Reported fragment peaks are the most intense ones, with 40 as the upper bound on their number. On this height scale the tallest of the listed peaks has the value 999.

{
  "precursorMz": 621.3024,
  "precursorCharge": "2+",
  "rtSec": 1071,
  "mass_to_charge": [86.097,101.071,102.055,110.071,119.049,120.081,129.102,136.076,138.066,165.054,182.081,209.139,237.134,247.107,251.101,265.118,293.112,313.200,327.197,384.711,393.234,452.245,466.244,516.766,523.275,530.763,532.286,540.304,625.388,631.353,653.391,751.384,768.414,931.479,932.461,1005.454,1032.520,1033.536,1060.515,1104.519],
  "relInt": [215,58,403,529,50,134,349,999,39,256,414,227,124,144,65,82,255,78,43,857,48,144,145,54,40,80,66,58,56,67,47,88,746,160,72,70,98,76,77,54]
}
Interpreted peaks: 86.097 [Imm-L/I], 102.055 [Imm-E], 110.071 [Imm-H], 120.081 [Imm-F], 136.076 [Imm-Y], 182.081 [y1], 209.139 [a2], 237.134 [b2], 293.112 [y2-H2O], 327.197 [b5++], 384.711 [b6++], 393.234 [b3], 466.244 [b7++], 523.275 [b4-NH3], 530.763 [b8++], 532.286 [internal-RFID], 540.304 [b4], 625.388 [a5], 653.391 [b5], 751.384 [b6-NH3], 768.414 [b6], 931.479 [b7], 1005.454 [y7], 1032.520 [a8], 1060.515 [b8]
Candidate: HVRFIDYEY 0.99
Chemical formula: C59H80N14O16 | Intensity explained: 79% | Protein match: Ethanolamine kinase 2 (ETNK2, Q9NVF9) | Neutral mass: 1240.590 Da | Residues the ladder does not order: H1-V2

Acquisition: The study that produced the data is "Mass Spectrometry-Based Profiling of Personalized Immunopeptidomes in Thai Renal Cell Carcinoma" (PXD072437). Sample from Homo sapiens. Conditions of this sample: material: kidney tumour tissue; clinical group: renal cell carcinoma; extract: HLA class I immunopeptides (W6/32 immunoprecipitation); fraction: 3. A protease was not used on the sample before the peptides were measured. The mass spectrometer was Q Exactive HF.